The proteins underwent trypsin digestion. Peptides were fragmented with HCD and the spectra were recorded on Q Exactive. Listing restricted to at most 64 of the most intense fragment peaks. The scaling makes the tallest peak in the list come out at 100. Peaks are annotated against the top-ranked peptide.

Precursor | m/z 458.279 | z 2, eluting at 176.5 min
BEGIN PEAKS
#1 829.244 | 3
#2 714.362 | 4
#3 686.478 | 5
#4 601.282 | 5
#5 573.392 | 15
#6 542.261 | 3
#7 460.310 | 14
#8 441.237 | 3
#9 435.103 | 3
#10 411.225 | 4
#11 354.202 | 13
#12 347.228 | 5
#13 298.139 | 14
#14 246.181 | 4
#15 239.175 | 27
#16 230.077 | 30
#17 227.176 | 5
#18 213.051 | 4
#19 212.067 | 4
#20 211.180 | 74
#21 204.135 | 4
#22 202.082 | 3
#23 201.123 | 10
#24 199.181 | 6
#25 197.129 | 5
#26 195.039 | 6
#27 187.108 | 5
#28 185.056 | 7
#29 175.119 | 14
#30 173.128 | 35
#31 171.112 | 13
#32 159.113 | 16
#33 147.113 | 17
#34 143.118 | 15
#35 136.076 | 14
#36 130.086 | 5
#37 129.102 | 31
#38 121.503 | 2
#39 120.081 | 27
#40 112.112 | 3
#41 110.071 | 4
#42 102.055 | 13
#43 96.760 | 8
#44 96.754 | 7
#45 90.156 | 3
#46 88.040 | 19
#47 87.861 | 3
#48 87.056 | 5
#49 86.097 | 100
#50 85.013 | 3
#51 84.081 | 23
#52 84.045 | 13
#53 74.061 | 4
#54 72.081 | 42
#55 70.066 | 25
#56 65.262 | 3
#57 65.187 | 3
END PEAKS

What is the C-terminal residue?
Lysine [K].

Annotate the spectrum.
147.113 -> y(1)+, 246.181 -> y(2)+, 347.228 -> y(3)+, 460.310 -> y(4)+, 573.392 -> y(5)+, 686.478 -> y(6)+, 230.077 -> b(2)+, 129.102 -> y(1)-H2O+, 130.086 -> y(1)-NH3+, 212.067 -> b(2)-H2O+, 213.051 -> b(2)-NH3+, 88.040 -> a(1)+, 202.082 -> a(2)+, 72.081 -> imm. V, 74.061 -> imm. T, 84.081 -> imm. K-NH3, 86.097 -> imm. L/I, 87.056 -> imm. N

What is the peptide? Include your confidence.
* DNILLTVK	very strong, 99%